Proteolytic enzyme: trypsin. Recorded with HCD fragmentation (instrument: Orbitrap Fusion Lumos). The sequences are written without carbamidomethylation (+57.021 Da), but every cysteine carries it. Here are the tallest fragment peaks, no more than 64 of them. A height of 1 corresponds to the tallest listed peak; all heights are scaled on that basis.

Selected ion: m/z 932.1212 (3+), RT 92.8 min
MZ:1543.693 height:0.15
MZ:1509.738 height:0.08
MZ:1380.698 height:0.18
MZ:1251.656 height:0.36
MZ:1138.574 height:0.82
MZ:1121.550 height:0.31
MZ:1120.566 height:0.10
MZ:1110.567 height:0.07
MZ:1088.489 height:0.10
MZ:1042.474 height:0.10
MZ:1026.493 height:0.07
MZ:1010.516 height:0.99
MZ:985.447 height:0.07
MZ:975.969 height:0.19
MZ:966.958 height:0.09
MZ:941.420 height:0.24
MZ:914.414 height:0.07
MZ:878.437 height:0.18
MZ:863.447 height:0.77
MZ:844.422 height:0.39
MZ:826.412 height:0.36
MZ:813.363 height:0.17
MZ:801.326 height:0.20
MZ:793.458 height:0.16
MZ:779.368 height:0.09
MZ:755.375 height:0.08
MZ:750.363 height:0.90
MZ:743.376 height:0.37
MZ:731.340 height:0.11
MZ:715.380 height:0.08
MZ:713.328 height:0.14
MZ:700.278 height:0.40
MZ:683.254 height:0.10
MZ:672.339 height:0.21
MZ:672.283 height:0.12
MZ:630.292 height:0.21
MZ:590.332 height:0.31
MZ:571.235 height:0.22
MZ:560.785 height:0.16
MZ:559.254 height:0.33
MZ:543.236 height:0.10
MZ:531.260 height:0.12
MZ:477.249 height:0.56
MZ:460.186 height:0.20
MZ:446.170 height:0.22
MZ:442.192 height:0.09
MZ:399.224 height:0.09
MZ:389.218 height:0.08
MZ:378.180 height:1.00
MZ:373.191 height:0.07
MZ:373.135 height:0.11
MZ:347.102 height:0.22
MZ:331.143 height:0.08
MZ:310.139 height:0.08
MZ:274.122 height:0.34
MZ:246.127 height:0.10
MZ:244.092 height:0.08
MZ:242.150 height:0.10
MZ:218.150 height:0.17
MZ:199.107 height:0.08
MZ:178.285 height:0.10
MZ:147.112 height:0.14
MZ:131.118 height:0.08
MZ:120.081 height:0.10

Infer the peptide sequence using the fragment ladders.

The precursor at m/z 932.1212, charge 3+, has a neutral mass of 2793.342 Da.

y series | from C-terminus | start H2O + H+ (19.018):
y1 147.112: +128.094 = K
y2 218.150: +71.038 = A
y3 378.180: +160.030 = C(+57.02)
y4 477.249: +99.069 = V
y5 590.332: +113.083 = L/I
y6 750.363: +160.031 = C(+57.02)
y7 863.447: +113.084 = L/I
y8 1010.516: +147.069 = F
y9 1138.574: +128.058 = Q
y10 1251.656: +113.082 = L/I
y11 1380.698: +129.042 = E
y12 1509.738: +129.040 = E
Interval from the last y ion to the full peptide (MH+): 1284.61 = residues not identified by this step

The b ions, taken from the N-terminus, build up from a proton (1.007):
b2 274.122: +273.115 = a gap, perhaps C(+57.02) + L/I, or S + W
b3 331.143: +57.021 = G
b4 460.186: +129.043 = E
b5 559.254: +99.068 = V
b6 672.339: +113.085 = L/I
b7 743.376: +71.037 = A
b8 844.422: +101.046 = T
b? 1543.693: +699.271 = residues not identified by this step

Across the two ladders, b 844.422 to the complement of y 1509.738: 441.20 = residues not identified by this step

These singly charged ions give only part of the sequence: [273.115 Da]GEVLAT[441.20 Da]EELQFLCLVCAK. Read L as L or I.

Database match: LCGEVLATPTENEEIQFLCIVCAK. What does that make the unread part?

273.115: LC[Carbamidomethyl], 273.115 by calculation
441.20: PTEN, 441.186 by calculation
Its calculated mass is 2793.339 Da, and the precursor gives 2793.342.

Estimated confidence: confident
Identified fragments:
* 378.180 = y3
* 1010.516 = y8
* 750.363 = y6
* 1138.574 = y9
* 863.447 = y7
* 477.249 = y4
* 700.278 = internal PTENEE
* 844.422 = b8
* 743.376 = b7
* 1251.656 = y10
* 826.412 = b8-H2O
* 274.122 = b2
* 559.254 = b5
* 590.332 = y5
* 1121.550 = y9-NH3
* 446.170 = internal CGEV
* 571.235 = internal PTENE
* 347.102 = internal CGE
* 672.339 = b6
* 460.186 = b4
* 975.969 = y16++
* 1380.698 = y11
* 218.150 = y2
* 1543.693 = b14
* 147.112 = y1
* 531.260 = a5
* 373.135 = internal ENE
* 242.150 = internal IQ
* 246.127 = a2
* 120.081 = F immonium
* 966.958 = y16-H2O++
* 442.192 = internal PTEN
* 399.224 = internal GEVL
* 755.375 = y12++
* 331.143 = b3
* 715.380 = a7
* 199.107 = internal TP
* 1509.738 = y12
* 244.092 = internal EN
* 389.218 = internal IQF
* 1026.493 = y17++
* 373.191 = internal CIV